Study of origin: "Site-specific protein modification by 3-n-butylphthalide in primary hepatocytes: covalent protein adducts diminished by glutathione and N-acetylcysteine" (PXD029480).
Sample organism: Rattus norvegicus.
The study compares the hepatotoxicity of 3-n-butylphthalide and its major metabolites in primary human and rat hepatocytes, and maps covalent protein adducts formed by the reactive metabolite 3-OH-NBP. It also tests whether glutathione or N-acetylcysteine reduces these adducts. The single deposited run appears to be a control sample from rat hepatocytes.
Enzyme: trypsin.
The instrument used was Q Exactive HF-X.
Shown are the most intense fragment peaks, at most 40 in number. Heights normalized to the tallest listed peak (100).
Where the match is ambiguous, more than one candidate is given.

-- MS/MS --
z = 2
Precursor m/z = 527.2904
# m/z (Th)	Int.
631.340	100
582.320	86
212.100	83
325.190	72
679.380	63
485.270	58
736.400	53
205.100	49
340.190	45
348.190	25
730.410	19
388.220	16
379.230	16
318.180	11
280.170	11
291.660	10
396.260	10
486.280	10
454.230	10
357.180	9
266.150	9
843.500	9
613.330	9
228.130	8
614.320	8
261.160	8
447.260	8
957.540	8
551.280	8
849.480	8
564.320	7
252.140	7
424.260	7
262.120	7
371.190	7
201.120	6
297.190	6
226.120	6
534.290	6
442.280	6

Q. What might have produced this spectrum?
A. GFLGPPPPSGK - very strong

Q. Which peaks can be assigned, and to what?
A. 582.320 y6, 679.380 y7, 485.270 y5, 736.400 y8, 205.100 b2, 340.190 y7(2+), 388.220 y4, 318.180 b3, 261.160 internal FL, 849.480 y9, 564.320 y6-H2O, 371.190 y4-NH3

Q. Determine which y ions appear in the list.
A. y4, y5, y6, y7, y8 and y9.